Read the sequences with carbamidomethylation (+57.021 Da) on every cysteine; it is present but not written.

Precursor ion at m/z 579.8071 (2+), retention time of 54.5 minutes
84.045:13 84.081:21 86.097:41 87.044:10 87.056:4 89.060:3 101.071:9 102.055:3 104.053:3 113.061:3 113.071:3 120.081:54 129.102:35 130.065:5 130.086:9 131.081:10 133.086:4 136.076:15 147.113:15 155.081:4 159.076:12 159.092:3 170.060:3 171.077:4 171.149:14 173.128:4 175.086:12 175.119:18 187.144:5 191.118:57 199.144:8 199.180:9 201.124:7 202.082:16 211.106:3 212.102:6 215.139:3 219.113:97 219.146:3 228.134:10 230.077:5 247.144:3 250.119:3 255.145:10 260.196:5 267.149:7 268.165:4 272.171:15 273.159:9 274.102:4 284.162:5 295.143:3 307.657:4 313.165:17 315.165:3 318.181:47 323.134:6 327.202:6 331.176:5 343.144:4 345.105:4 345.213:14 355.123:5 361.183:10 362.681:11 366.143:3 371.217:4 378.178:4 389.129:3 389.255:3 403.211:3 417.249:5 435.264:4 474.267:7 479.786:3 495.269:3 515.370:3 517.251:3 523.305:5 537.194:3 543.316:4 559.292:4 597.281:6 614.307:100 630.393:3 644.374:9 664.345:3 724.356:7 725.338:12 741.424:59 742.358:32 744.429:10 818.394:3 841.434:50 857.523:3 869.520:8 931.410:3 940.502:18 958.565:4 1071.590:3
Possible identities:
  AFVVQPNMPR | 99%
Formula: C52H83N15O13S
Mass error: -1.6 ppm
Matched intensity: 51%
Backbone bonds with an ion: 8 of 9
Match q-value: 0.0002
Species: Segatella baroniae
Precursor neutral mass: 1157.600 Da
Fragment annotation: 614.307 is y5, 219.113 is b2, 191.118 is a2, 120.081 is imm F, 841.434 is y7, 318.181 is b3, 940.502 is y8, 175.119 is y1, 272.171 is y2, 171.149 is internal VV-28, 84.045 is imm Q-17, 725.338 is y6-17, 255.145 is y2-17, 228.134 is internal VQ, 101.071 is imm Q, 199.144 is internal VV, 474.267 is internal FVVQ, 597.281 is y5-17, 212.102 is internal PN, 327.202 is internal VVQ, 417.249 is b4, 343.144 is internal PNM, 307.657 is y5(2+), 87.056 is imm N, 247.144 is internal FV, 517.251 is y4, 403.211 is y3, 389.255 is a4, 104.053 is imm M

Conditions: Taxon: Segatella baroniae B14. Protein extraction, SDS-PAGE, in-gel tryptic digest, STAGE tips; nano-LC (C18, 110 min gradient) on Q Exactive HF-X, label-free quantification with MaxQuant. Proteolytic enzyme: trypsin. Spectra were acquired by HCD fragmentation.